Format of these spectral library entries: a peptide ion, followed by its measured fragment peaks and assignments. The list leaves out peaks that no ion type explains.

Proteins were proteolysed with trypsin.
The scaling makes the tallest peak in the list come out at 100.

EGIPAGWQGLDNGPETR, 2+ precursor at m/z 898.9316
159.091=3.3 = immonium W;
187.073=9.0 = b(2);
226.119=9.3 = int PAG;
244.107=2.1 = int GW;
276.167=6.8 = y(2);
300.156=2.3 = b(3);
315.146=1.9 = int WQ;
412.198=7.0 = int PAGW;
502.263=3.8 = y(4);
507.260=1.9 = b(6)-18;
540.257=8.6 = int PAGWQ;
559.284=10.3 = y(5);
656.301=2.2 = y(6)-17;
673.326=17.8 = y(6);
771.328=1.8 = y(7)-17;
788.353=14.4 = y(7);
958.458=43.5 = y(9);
1069.492=13.4 = y(10)-17;
1086.516=25.4 = y(10);
1272.598=11.6 = y(11);
1312.591=2.1 = y(12)-17;
1329.618=24.7 = y(12);
1400.657=12.5 = y(13);
1480.688=11.2 = y(14)-17;
1497.708=100.0 = y(14);
1610.793=3.0 = y(15)
Match confidence: confident, 99%